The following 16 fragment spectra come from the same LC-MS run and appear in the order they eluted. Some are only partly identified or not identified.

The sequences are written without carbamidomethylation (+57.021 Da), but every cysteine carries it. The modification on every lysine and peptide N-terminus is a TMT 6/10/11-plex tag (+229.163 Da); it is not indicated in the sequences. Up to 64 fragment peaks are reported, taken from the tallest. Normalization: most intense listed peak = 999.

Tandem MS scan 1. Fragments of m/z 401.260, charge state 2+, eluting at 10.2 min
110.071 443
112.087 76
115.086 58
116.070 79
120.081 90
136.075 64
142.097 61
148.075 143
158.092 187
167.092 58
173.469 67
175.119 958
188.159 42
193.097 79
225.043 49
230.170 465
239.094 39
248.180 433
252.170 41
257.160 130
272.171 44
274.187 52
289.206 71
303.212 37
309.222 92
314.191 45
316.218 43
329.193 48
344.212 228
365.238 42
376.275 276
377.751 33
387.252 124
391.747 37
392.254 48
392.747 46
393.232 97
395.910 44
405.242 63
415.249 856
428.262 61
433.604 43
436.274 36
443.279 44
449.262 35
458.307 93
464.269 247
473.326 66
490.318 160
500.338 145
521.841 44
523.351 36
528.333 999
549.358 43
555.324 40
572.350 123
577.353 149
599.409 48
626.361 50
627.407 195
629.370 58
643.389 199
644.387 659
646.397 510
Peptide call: no peptide assigned

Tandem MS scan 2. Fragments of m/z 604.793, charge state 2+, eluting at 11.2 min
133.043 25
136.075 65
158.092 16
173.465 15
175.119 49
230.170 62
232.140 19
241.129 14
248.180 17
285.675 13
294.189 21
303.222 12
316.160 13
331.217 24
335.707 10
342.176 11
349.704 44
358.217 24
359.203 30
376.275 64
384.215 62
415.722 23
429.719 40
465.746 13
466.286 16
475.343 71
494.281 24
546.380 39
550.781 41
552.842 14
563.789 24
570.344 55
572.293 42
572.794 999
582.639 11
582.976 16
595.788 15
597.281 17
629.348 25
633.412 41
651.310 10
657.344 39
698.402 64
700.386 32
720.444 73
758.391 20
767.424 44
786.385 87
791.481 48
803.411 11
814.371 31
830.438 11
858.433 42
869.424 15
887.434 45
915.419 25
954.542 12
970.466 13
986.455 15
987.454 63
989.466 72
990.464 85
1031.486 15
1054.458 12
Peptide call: TYYETM(ox)R (high)
Chemical formula: C50[13C]4H82N11[15N]O17S | Protein match: 4-hydroxyphenylpyruvate dioxygenase (CTHT_0002700, G0RZE7) | Residues the ladder does not order: none
What each peak is:
136.075,imm Y
158.092,y1-NH3+
175.119,y1+
230.170,cleaved tag
303.222,a1+
331.217,b1+
359.203,y3-CH4SO+
466.286,a2+
494.281,b2+
572.794,precursor-CH4SO++
595.788,precursor-H2O++
629.348,a3+
651.310,y5-CH4SO+
657.344,b3+
758.391,a4+
786.385,b4+
814.371,y6-CH4SO+
869.424,b5-H2O+
887.434,b5+
970.466,b6-CH4SO+

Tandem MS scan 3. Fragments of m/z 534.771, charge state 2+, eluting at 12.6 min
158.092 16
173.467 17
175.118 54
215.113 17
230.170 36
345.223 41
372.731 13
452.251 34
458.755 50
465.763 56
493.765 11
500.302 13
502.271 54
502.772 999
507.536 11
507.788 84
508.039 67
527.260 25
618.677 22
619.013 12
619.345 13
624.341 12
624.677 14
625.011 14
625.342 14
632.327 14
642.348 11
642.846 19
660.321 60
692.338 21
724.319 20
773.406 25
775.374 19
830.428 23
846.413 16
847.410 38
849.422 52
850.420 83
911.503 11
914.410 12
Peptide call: M(ox)MSELGR (high)
Chemical formula: C40[13C]4H78N11[15N]O14S2 | Protein match: N-acetyltransferase-like protein (CTHT_0036120, G0S7A1) | Residues the ladder does not order: M2-E4, L5-G6
What each peak is:
158.092,y1-NH3+
175.118,y1+
215.113,y2-NH3+
230.170,cleaved tag
345.223,y3+
502.772,precursor-CH4SO++
660.321,b4-CH4SO+
692.338,y6+
724.319,b4+
773.406,b5-CH4SO+
830.428,b6-CH4SO+

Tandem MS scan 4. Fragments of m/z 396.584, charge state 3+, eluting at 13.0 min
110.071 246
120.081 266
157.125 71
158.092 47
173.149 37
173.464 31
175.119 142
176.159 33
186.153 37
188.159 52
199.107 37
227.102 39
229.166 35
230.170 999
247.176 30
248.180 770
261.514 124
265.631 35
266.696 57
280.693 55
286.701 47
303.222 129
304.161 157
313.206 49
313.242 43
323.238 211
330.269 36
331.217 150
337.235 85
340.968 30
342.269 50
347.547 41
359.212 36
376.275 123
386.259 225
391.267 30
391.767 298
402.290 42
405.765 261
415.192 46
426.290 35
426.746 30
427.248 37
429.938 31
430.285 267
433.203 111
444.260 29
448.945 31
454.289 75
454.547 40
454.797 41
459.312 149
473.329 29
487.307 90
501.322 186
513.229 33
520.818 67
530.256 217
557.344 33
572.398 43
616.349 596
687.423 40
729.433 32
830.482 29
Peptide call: SALVSAVRR (very low)
What each peak is:
158.092,y1-NH3+
175.119,y1+
230.170,cleaved tag
313.206,y2-H2O+
331.217,y2+
430.285,y3+
473.329,a3+
501.322,b3+
687.423,b5+

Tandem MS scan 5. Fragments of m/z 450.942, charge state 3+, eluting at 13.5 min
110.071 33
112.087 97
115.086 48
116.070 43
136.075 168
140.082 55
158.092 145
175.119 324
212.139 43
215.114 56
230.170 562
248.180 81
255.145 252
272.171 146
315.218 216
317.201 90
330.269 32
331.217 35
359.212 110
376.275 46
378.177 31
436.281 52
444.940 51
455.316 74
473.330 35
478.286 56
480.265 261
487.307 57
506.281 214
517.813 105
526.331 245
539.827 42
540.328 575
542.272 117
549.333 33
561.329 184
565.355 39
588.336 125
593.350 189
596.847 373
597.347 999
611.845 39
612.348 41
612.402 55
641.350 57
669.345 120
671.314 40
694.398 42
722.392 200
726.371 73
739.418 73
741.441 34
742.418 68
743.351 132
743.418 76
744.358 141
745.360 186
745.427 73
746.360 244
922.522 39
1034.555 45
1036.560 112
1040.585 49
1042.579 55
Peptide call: SYLEKPR (very high)
Chemical formula: C56[13C]8H105N13[15N]2O16 | Protein match: Phospho-2-dehydro-3-deoxyheptonate aldolase (CTHT_0059500, G0SES1) | Residues the ladder does not order: none
What each peak is:
112.087,imm R-NH3
136.075,imm Y
158.092,y1-NH3+
175.119,y1+
230.170,cleaved tag
255.145,y2-NH3+
272.171,y2+
315.218,y3++
317.201,b1+
436.281,y5++
444.940,precursor-H2O+++
480.265,b2+
517.813,y6++
540.328,b5++
565.355,a3+
593.350,b3+
612.402,y3-NH3+
694.398,a4+
722.392,b4+
741.441,y4-NH3+

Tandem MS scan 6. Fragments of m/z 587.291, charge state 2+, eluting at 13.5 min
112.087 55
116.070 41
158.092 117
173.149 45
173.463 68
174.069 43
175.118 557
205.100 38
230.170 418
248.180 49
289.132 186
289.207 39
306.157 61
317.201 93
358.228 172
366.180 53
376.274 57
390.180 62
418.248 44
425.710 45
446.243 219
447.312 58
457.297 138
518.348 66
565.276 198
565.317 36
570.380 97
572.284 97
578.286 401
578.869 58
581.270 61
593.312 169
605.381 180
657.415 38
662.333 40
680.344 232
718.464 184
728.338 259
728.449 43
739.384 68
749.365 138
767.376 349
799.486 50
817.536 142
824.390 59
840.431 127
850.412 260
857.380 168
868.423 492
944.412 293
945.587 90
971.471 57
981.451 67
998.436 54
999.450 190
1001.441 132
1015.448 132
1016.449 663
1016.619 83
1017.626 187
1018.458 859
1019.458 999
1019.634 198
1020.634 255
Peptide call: SEFSSTMR (very high)
Chemical formula: C46[13C]4H81N12[15N]O17S | Protein match: 2-oxoisovalerate dehydrogenase subunit alpha (CTHT_0043530, G0S8V2) | Residues the ladder does not order: none
What each peak is:
112.087,imm R-NH3
158.092,y1-NH3+
175.118,y1+
230.170,cleaved tag
289.132,y2-NH3+
289.207,a1+
306.157,y2+
317.201,b1+
390.180,y3-NH3+
418.248,a2+
446.243,b2+
565.317,a3+
578.286,precursor-H2O++
581.270,y5+
593.312,b3+
662.333,b4-H2O+
680.344,b4+
728.338,y6+
739.384,a5+
749.365,b5-H2O+
767.376,b5+
840.431,a6+
850.412,b6-H2O+
857.380,y7+
868.423,b6+
981.451,b7-H2O+
Another precursor seems to contribute: QVISAAK, 2+, precursor 587.88. Ions: y1+ 376.274, y2+ 447.312, b2+ 457.297, y3+ 518.348, b3+ 570.380, y4+ 605.381, b4+ 657.415, y5+ 718.464, b5+ 728.449, b6+ 799.486, y6+ 817.536

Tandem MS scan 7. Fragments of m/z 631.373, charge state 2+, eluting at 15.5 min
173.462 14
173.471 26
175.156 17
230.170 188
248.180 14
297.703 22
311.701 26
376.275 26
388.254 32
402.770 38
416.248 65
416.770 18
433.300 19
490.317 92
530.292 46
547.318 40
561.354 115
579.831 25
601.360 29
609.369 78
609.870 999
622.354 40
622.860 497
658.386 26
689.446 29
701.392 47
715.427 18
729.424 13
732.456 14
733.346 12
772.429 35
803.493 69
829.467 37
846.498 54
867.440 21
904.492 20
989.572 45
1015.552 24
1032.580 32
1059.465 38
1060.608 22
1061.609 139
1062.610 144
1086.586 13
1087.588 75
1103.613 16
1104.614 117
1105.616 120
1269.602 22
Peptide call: WLWGGGK (low)
What each peak is:
230.170,cleaved tag
376.275,y1+
388.254,a1+
416.248,b1+
433.300,y2+
490.317,y3+
622.860,precursor-NH3++
715.427,b3+
772.429,b4+
829.467,b5+
846.498,y6+

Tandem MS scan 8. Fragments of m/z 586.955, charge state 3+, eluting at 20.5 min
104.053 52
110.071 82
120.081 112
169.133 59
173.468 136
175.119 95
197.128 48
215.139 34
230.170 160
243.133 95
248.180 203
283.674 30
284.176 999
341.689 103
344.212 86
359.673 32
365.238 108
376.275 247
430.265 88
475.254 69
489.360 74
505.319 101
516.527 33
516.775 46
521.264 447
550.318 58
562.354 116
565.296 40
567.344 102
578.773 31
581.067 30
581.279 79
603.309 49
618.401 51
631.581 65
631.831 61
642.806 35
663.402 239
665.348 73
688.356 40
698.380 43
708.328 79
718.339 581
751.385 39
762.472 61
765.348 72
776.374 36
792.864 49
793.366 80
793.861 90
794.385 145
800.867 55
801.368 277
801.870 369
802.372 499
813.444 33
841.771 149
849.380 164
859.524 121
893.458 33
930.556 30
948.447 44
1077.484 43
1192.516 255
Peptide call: unknown

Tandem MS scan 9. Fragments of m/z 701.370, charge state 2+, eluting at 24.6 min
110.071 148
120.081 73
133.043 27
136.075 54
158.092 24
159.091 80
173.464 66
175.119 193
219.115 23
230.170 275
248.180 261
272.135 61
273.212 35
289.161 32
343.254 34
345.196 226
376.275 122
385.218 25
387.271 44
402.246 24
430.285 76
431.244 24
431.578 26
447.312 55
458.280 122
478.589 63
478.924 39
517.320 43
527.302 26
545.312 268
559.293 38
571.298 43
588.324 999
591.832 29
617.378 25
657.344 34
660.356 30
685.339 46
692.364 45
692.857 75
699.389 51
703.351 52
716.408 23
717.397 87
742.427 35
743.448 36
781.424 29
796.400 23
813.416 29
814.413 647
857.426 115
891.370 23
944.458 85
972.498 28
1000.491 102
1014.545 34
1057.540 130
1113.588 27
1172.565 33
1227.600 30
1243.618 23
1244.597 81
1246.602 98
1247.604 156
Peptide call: none found

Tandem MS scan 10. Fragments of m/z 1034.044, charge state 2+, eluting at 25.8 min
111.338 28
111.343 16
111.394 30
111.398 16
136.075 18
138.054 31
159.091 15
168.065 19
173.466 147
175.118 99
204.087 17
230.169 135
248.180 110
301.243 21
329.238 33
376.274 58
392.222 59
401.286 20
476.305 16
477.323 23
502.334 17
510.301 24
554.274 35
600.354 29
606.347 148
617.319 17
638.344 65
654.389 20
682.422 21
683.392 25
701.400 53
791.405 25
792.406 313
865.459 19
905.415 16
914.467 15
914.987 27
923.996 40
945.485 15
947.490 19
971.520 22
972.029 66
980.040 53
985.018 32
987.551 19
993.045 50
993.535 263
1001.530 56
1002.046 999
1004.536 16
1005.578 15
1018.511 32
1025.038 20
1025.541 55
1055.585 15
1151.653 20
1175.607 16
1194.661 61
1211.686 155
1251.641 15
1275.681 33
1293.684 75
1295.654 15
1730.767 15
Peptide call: VFSNDPERFPM(ox)TLLR (very high)
Chemical formula: C90[13C]4H148N23[15N]O26S | Protein match: Probable alpha/beta-glucosidase agdC (CTHT_0050770, G0SD45) | Residues the ladder does not order: S3-D5, P6-M11
What each peak is:
175.118,y1+
230.169,cleaved tag
301.243,a1+
329.238,b1+
401.286,y3+
476.305,b2+
502.334,y4+
606.347,y10-CH4SO++
638.344,y10++
682.422,y6-CH4SO+
792.406,b5+
1002.046,precursor-CH4SO++
1025.038,precursor-H2O++
1025.541,precursor-NH3++
1211.686,y10-CH4SO+
1275.681,y10+

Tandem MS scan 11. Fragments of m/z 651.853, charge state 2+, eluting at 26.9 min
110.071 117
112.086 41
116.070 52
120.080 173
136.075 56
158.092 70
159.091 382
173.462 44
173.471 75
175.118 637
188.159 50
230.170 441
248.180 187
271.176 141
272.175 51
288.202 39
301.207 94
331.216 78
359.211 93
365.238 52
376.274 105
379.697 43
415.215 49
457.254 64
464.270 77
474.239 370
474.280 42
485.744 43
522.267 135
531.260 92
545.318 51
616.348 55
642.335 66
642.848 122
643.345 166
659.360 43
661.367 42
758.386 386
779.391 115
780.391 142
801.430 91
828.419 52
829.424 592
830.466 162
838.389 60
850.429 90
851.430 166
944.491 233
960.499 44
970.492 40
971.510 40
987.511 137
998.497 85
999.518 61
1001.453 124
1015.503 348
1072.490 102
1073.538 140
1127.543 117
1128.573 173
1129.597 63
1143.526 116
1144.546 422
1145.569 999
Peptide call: EGDARAWLR (very low)
What each peak is:
112.086,imm R-NH3
158.092,y1-NH3+
159.091,imm W
175.118,y1+
230.170,cleaved tag
271.176,y2-NH3+
288.202,y2+
331.216,a1+
359.211,b1+
379.697,b5++
415.215,b6++
457.254,y3-NH3+
474.280,y3+
531.260,b3+
545.318,y4+
642.848,precursor-H2O++
643.345,precursor-NH3++
758.386,b5+
801.430,a6+
829.424,b6+
944.491,y8+
987.511,a7+
998.497,b7-NH3+
1015.503,b7+
1128.573,b8+

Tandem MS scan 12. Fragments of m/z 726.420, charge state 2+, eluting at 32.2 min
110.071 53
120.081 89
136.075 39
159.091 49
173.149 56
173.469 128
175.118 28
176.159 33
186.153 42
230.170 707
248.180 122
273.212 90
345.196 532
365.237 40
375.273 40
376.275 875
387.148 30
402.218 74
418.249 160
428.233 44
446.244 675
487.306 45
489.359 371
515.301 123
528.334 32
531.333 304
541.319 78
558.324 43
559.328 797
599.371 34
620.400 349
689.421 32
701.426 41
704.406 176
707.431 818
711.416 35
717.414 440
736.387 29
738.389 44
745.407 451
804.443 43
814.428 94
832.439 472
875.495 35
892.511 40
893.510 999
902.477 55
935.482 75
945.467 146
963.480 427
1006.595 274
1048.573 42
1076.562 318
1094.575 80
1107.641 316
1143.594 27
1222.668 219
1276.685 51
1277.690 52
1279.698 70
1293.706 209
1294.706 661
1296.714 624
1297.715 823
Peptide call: DTIWSMIK (very high)
Chemical formula: C61[13C]8H112N12[15N]2O17S | Protein match: Putative phosphatidylinositol transporter protein (CTHT_0017550, G0S2K5) | Residues the ladder does not order: none
What each peak is:
159.091,imm W
230.170,cleaved tag
345.196,b1+
376.275,y1+
418.249,a2+
428.233,b2-H2O+
446.244,b2+
489.359,y2+
531.333,a3+
541.319,b3-H2O+
559.328,b3+
620.400,y3+
689.421,y4-H2O+
707.431,y4+
717.414,precursor-H2O++
745.407,b4+
804.443,a5+
814.428,b5-H2O+
832.439,b5+
875.495,y5-H2O+
893.510,y5+
935.482,a6+
945.467,b6-H2O+
963.480,b6+
1006.595,y6+
1048.573,a7+
1076.562,b7+
1107.641,y7+

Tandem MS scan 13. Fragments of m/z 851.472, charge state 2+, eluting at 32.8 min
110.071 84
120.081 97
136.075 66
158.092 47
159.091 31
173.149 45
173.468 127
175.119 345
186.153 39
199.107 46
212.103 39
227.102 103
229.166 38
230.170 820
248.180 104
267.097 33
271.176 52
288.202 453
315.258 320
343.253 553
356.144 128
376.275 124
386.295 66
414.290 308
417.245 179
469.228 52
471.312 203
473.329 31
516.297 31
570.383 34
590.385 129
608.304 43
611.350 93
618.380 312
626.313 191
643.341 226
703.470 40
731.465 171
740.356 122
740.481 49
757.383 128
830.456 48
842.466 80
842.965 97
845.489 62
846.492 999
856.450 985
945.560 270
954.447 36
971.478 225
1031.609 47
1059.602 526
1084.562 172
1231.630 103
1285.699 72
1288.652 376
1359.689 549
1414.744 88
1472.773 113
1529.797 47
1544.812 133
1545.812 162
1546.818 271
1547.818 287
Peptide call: LAGFLDVNPEELR (very high)
Chemical formula: C74[13C]4H125N18[15N]O23 | Protein match: Eukaryotic translation initiation factor 3 subunit L (CTHT_0026930, G0S6U7) | Residues the ladder does not order: P9-E10
What each peak is:
120.081,imm F
158.092,y1-NH3+
175.119,y1+
199.107,int PE-CO
212.103,int NP
227.102,int PE
230.170,cleaved tag
271.176,y2-NH3+
288.202,y2+
315.258,a1+
343.253,b1+
356.144,int PEE
386.295,a2+
414.290,b2+
417.245,y3+
469.228,int PEEL
471.312,b3+
590.385,a4+
618.380,b4+
626.313,y5-NH3+
643.341,y5+
703.470,a5+
731.465,b5+
740.356,y6-NH3+
757.383,y6+
842.466,precursor-H2O++
842.965,precursor-NH3++
846.492,b6+
856.450,y7+
945.560,b7+
954.447,y8-NH3+
971.478,y8+
1031.609,a8+
1059.602,b8+
1084.562,y9+
1231.630,y10+
1285.699,b10+
1288.652,y11+
1359.689,y12+
1414.744,b11+

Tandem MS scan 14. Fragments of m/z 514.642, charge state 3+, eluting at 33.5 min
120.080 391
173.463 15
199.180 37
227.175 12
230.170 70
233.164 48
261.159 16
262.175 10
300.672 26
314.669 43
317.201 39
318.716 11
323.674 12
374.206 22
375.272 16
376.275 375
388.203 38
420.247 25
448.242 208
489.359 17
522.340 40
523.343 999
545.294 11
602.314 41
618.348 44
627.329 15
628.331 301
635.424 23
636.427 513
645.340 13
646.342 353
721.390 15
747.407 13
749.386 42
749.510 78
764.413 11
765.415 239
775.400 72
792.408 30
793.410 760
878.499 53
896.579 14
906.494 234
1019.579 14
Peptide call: SMPTFIIFK (very high)
Chemical formula: C69[13C]8H122N12[15N]2O16S | Protein match: Thioredoxin (CTHT_0037020, G0S7P1) | Residues the ladder does not order: none
What each peak is:
120.080,imm F
199.180,int II-CO
227.175,int II
230.170,cleaved tag
233.164,int FI-CO
261.159,int FI
262.175,y2++
317.201,b1+
318.716,y3++
376.275,y1+
420.247,a2+
448.242,b2+
523.343,y2+
545.294,b3+
618.348,a4+
628.331,b4-H2O+
636.427,y3+
646.342,b4+
749.510,y4+
765.415,a5+
775.400,b5-H2O+
793.410,b5+
878.499,a6+
896.579,y5+
906.494,b6+
1019.579,b7+

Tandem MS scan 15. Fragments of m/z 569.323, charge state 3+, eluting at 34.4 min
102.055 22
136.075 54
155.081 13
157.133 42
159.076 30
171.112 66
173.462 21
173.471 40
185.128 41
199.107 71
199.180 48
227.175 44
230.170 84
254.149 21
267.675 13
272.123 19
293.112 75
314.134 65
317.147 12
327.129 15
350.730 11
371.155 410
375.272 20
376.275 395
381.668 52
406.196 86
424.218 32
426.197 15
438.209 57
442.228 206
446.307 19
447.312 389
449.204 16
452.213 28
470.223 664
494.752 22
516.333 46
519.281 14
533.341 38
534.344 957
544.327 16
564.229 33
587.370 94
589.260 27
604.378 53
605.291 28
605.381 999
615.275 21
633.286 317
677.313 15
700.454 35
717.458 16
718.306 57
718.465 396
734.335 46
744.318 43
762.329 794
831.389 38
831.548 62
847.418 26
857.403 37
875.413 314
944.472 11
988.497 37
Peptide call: no peptide assigned

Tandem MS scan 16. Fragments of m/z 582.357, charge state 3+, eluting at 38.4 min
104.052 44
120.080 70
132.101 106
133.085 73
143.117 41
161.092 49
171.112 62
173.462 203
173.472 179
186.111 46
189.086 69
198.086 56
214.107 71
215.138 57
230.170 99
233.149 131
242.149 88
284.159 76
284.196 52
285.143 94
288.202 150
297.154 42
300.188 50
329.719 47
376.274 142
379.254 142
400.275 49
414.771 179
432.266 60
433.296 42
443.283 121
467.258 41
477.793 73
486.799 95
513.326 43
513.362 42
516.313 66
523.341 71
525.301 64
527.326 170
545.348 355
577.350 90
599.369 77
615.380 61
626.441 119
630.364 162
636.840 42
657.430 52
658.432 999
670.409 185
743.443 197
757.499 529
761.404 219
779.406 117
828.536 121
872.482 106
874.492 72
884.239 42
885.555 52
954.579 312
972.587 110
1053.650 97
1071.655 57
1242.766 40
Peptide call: TTLLVAGSVIGLASTL (very high)
Chemical formula: C76[13C]4H142N17[15N]O24 | Protein match: DUF1772 domain-containing protein (CTHT_0056090, G0SC64) | Residues the ladder does not order: T1-T2, I10-S14
What each peak is:
132.101,y1+
215.138,y2-H2O+
230.170,cleaved tag
233.149,y2+
242.149,int GLA
284.196,int LVA
300.188,int SVI
432.266,b2+
545.348,b3+
658.432,b4+
757.499,b5+
828.536,b6+
885.555,b7+
954.579,b8-H2O+
972.587,b8+
1053.650,b9-H2O+
1071.655,b9+

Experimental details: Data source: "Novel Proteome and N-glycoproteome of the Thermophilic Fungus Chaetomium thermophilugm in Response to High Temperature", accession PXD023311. Species: Thermochaetoides thermophila. Sample conditions: strain: CGMCC 3.17990; material: mycelium; medium: CCM medium; time: 3 days growth; temperature: 30, 50 and 55 °C mixed in one TMT set; fraction: 18. Digestion: trypsin. Acquisition details: instrument Q Exactive Plus, fragmentation HCD.